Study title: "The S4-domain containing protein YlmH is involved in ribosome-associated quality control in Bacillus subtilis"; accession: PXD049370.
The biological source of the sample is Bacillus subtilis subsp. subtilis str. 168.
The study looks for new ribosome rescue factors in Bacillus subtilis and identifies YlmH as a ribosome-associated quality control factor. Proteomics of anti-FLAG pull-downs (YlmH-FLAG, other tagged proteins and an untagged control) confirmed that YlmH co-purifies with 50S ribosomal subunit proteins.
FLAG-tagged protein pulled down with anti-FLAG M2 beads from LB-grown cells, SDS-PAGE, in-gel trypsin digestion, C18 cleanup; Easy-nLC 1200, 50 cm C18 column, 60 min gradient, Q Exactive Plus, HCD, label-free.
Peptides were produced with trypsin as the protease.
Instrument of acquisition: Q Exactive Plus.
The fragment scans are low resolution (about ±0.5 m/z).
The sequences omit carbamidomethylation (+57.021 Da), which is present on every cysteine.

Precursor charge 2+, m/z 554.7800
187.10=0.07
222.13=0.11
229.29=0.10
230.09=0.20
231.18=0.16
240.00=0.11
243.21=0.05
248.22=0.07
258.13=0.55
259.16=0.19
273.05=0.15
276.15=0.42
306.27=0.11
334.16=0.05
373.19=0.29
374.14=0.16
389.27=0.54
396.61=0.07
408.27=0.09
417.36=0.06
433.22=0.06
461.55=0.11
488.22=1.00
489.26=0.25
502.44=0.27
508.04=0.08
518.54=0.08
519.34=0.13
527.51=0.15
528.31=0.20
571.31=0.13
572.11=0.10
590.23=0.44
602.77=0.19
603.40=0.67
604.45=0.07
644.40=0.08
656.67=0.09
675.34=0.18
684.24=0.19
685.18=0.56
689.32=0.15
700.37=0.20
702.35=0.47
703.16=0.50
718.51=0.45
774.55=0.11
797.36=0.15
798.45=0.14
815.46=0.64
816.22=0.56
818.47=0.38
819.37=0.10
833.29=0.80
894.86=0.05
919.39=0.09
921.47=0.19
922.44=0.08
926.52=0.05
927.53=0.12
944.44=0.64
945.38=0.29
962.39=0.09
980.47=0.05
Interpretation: QFDDTLLEK
Probability: 99%
Mods: none | Mass error: +0.6 ppm | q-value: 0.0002 | From protein: Probable endonuclease 4 (nfo, P54476) | Location: 285-293 | Stretches of unproven order: L7-E8
Marked peaks:
- 248.22: a2
- 258.13: b2-H2O
- 276.15: y2 or b2
- 373.19: b3-H2O
- 389.27: y3
- 417.36: y7 2+
- 488.22: b4-H2O
- 489.26: b4-H2O M+1
- 502.44: y4
- 603.40: y5
- 604.45: y5 M+1
- 700.37: y6-H2O
- 702.35: b6-H2O
- 718.51: y6
- 833.29: y7 or b7
- 944.44: b8-H2O
- 945.38: b8-H2O M+1
- 962.39: b8
- 980.47: y8